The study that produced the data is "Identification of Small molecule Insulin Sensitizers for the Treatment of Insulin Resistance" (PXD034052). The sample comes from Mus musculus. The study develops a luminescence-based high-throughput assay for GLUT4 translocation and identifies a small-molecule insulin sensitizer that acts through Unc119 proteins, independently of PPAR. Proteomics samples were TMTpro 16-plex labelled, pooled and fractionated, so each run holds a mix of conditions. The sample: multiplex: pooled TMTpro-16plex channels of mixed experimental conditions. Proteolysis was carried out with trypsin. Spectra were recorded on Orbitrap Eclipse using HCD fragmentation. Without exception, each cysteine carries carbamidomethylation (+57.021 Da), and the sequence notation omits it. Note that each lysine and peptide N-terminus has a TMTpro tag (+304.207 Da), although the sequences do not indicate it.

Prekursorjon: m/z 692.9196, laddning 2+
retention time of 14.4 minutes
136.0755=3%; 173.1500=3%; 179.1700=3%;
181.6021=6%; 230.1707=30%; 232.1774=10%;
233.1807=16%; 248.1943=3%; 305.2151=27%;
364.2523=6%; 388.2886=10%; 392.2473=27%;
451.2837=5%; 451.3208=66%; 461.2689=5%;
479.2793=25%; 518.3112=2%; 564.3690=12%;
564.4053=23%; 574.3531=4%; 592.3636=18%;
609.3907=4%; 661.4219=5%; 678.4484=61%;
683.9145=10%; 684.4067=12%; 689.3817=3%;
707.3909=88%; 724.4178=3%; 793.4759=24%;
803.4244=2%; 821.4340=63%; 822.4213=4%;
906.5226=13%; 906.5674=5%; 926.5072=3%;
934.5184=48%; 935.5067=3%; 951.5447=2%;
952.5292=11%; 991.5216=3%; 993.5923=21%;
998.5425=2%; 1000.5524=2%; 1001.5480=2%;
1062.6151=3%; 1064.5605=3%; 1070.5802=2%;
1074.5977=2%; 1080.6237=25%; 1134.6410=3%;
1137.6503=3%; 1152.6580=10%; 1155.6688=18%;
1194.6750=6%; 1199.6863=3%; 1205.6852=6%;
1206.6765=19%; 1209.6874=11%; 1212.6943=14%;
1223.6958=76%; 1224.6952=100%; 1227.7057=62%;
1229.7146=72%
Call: SSLDNLK, probability 0.99
Modifications: only the fixed ones
Molecular formula: C48[13C]14H107N11[15N]4O19
Monoisotopic mass: 1383.8219 Da
Precursor error: +2.0 ppm
Bond coverage: 6 of 6
Taxon: Mus musculus
Matched peaks: {"707.3909": "b4", "451.3208": "y1", "821.4340": "b5", "678.4484": "y3", "934.5184": "b6", "305.2151": "whole tag", "392.2473": "b1", "479.2793": "b2", "793.4759": "y4", "564.4053": "y2", "993.5923": "y6", "592.3636": "b3", "906.5226": "a6", "564.3690": "a3", "684.4067": "p-NH3 2+", "683.9145": "p-H2O 2+", "364.2523": "a1", "451.2837": "a2", "661.4219": "y3-NH3", "906.5674": "y5", "461.2689": "b2-H2O", "574.3531": "b3-H2O", "689.3817": "b4-H2O", "803.4244": "b5-H2O"}